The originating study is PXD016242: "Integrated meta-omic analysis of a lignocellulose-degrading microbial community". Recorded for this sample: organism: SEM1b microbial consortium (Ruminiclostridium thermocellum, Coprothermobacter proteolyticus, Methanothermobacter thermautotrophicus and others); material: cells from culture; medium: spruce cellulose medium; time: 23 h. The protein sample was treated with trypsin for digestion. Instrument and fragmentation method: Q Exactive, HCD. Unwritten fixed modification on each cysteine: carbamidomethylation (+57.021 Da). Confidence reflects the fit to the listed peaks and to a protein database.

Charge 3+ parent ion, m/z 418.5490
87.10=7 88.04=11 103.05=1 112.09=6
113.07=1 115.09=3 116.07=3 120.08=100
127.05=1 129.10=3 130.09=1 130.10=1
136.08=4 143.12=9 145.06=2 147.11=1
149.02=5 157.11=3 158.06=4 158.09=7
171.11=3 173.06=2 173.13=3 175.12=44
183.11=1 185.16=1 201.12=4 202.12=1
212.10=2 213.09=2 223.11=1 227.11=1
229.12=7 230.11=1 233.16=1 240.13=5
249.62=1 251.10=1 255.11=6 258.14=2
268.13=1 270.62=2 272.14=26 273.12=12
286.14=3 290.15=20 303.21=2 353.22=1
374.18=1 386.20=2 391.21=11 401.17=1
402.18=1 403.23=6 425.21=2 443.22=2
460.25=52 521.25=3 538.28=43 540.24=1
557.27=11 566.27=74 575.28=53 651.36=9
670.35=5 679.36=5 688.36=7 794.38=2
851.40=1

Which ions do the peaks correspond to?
{"120.08": "immonium F", "566.27": "b4", "575.28": "y5", "460.25": "y4", "175.12": "y1", "538.28": "a4", "272.14": "b2", "290.15": "y2", "273.12": "y2-NH3", "557.27": "y5-H2O", "391.21": "a3", "88.04": "immonium D", "143.12": "GL-CO internal", "651.36": "a5", "229.12": "LD internal", "688.36": "y6", "158.09": "y1-NH3", "403.23": "y3", "112.09": "immonium R-NH3", "255.11": "b2-NH3", "679.36": "b5", "670.35": "y6-H2O", "201.12": "LD-CO internal", "171.11": "GL internal", "286.14": "LDG internal", "157.11": "y1-H2O", "173.06": "DG internal", "145.06": "DG-CO internal", "794.38": "b6", "443.22": "y4-NH3", "386.20": "y3-NH3", "851.40": "b7", "202.12": "y3++", "401.17": "DGLD internal", "402.18": "b3-NH3"}

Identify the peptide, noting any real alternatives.
#1 RDFFLDGLDR | 99%

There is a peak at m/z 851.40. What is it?
m/z 851.40 is assigned as b7, that is, the first 7 residues (RDFFLDG), charge 1+.

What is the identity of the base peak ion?
The annotation at m/z 120.08 is immonium F, which stands for the immonium ion of phenylalanine.